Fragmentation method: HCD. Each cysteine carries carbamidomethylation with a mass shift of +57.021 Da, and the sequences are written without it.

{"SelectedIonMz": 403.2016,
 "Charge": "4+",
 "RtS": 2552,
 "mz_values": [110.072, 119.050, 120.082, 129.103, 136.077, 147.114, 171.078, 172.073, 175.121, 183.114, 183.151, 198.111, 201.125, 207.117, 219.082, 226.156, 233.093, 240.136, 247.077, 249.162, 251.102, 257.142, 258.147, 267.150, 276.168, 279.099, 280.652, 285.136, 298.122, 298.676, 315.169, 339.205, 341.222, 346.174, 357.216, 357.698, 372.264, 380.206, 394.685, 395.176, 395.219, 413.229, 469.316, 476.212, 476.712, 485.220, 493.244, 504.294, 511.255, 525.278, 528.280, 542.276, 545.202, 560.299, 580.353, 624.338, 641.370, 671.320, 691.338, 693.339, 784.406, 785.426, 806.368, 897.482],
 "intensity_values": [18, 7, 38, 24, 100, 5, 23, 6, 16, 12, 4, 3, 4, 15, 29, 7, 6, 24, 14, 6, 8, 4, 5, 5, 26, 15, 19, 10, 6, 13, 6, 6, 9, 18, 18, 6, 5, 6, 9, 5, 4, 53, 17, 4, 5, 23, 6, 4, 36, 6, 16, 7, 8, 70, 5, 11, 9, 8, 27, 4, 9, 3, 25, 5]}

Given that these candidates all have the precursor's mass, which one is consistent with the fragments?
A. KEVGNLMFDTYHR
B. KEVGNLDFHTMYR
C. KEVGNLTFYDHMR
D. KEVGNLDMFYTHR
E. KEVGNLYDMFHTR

E, peptide KEVGNLYDMFHTR. The counts of b and y ions that match are 6 for A, 6 for B, 6 for C, 8 for D and 14 for E.

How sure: almost certain
Explained peaks:
  110.072 imm(H)
  120.082 imm(F)
  136.077 imm(Y)
  172.073 int. GN
  175.121 y(1)
  198.111 y(3)-H2O 2+
  207.117 y(3) 2+
  219.082 int. DM-CO
  240.136 b(2)-H2O
  247.077 int. DM
  251.102 int. YD-CO
  257.142 int. FH-CO
  258.147 b(2)
  276.168 y(2)
  279.099 int. YD
  280.652 y(4) 2+
  285.136 int. FH
  339.205 b(3)-H2O
  346.174 y(5) 2+
  357.216 b(3)
  394.685 y(6)-H2O 2+
  395.176 y(6)-NH3 2+
  395.219 y(3)-H2O
  413.229 y(3)
  476.212 y(7)-H2O 2+
  485.220 y(7) 2+
  511.255 b(5)-NH3
  528.280 b(5)
  560.299 y(4)
  624.338 b(6)-NH3
  641.370 b(6)
  691.338 y(5)
  806.368 y(6)